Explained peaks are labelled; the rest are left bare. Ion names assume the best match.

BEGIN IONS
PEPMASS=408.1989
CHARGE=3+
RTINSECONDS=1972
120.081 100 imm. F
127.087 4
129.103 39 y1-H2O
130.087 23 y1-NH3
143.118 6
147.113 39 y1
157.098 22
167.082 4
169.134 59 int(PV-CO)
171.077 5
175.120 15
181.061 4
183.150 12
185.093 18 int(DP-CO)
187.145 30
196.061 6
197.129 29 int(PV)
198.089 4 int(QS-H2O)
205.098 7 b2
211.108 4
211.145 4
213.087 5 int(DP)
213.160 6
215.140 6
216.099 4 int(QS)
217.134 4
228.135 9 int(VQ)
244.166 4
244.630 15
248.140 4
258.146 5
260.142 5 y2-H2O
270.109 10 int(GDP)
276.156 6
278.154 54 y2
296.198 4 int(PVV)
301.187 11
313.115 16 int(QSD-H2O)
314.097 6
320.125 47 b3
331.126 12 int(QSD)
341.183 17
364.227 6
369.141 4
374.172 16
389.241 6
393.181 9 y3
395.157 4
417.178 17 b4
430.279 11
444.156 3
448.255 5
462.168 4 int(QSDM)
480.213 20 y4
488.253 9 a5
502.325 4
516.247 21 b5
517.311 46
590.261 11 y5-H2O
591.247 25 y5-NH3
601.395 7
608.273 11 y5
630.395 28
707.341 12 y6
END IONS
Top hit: FGDPVVQSDMK [near certain, 99%]
Molecular formula: C53H83N13O18S
Monoisotopic mass: 1221.5700 Da
Precursor mass error: +4.0 ppm
Bonds covered: 9 of 10
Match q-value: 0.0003
Species: Homo sapiens
Observed mass: 1221.575 Da

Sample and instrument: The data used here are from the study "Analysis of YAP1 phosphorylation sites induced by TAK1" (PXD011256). The sample was prepared from Homo sapiens. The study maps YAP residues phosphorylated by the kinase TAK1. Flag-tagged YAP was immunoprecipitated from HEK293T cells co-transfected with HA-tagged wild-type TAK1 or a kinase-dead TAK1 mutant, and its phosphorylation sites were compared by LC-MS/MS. Sample conditions: strain: HEK293T; material: cells; genotype: Flag-YAP with HA-TAK1 overexpression; extract: anti-Flag immunoprecipitate (YAP). Enzymatic digestion was performed using trypsin. Spectra from LTQ Orbitrap Elite, fragmentation method HCD.